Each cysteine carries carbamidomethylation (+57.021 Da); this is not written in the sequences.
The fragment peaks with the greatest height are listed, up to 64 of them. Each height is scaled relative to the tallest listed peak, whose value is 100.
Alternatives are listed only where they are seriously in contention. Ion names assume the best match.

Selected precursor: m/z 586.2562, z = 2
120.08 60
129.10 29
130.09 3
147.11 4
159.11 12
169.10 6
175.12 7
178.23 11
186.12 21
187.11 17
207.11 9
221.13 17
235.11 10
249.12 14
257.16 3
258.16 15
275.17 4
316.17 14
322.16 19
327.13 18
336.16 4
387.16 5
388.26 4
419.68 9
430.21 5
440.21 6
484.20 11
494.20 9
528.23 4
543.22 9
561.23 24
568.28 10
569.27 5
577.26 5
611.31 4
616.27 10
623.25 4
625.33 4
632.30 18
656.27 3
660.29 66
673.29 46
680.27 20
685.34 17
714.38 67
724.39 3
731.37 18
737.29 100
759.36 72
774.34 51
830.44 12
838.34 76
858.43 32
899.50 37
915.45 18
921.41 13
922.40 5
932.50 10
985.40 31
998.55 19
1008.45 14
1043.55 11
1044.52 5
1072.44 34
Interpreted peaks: y1 at 175.12 | y2 at 322.16 | y4 at 494.20 | y5 at 623.25 | y6 at 680.27 | y7 at 737.29 | y8 at 838.34 | y8^2 at 419.68 | y9 at 985.40 | y10 at 1072.44 | b2 at 187.11 | y2-CH4SO at 258.16 | y4-CH4SO at 430.21 | y6-CH4SO at 616.27 | y7-CH4SO at 673.29 | y8-CH4SO at 774.34 | y9-CH4SO at 921.41 | y9-H2O^2 at 484.20 | y10-CH4SO at 1008.45 | b2-H2O at 169.10 | b3-H2O at 316.17 | b7-H2O at 660.29 | a2 at 159.11 | prec-H2O^2 at 577.26 | int(SF-CO) at 207.11 | int(FT-CO) at 221.13 | int(SF) at 235.11 | int(FT) at 249.12 | int(SFT) at 336.16 | imm. F at 120.08
ID: VSFTGGEGDM(ox)R (99%)
Formula: C47H74N14O19S | Calculated mass: 1170.4975 Da | Explained intensity: 58% | Residues the ladder does not order: G8-D9

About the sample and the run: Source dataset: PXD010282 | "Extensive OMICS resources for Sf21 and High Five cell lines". Species in the dataset: Spodoptera frugiperda and Trichoplusia ni. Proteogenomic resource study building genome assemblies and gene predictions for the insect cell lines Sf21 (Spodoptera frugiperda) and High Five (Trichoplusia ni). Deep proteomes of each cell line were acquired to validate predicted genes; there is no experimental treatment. Protease used: trypsin. These are deconvoluted peaks, so an ion of higher charge, the precursor included, can appear at its 1+ m/z.